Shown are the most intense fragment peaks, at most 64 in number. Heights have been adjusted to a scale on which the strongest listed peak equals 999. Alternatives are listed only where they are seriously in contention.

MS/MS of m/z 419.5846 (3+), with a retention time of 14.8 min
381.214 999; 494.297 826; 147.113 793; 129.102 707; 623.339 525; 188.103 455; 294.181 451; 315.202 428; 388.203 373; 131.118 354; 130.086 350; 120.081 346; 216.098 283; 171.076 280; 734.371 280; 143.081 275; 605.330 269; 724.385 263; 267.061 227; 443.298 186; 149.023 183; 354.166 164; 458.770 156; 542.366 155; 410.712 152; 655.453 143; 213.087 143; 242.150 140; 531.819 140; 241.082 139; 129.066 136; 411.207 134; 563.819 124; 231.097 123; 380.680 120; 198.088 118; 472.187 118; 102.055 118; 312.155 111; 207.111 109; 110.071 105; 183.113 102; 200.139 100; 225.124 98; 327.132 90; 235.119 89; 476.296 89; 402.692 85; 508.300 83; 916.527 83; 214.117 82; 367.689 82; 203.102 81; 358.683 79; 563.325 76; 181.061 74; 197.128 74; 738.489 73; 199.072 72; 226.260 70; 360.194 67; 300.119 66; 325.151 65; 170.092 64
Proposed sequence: LQVNM(+15.99)LVKPAK 99%
Mods: oxidation on M5
Formula: C56H101N15O15S
Monoisotopic mass: 1255.7322 Da
Cleavages seen: 7 of 10
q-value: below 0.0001
Measured neutral mass: 1255.732 Da
Assigned peaks: 147.113: y(1) | 315.202: y(3) | 443.298: y(4) | 542.366: y(5) | 655.453: y(6) | 916.527: y(8) | 458.770: y(8) 2+ | 508.300: y(9) 2+ | 242.150: b(2) | 129.102: y(1)-H2O | 130.086: y(1)-NH3 | 200.139: y(2)-H2O | 738.489: y(7)-CH4SO | 563.819: y(10)-NH3 2+ | 225.124: b(2)-NH3 | 360.194: internal M(+15.99)LV

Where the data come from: Peptides were generated by digestion with trypsin. Data acquired on Orbitrap Exploris 480.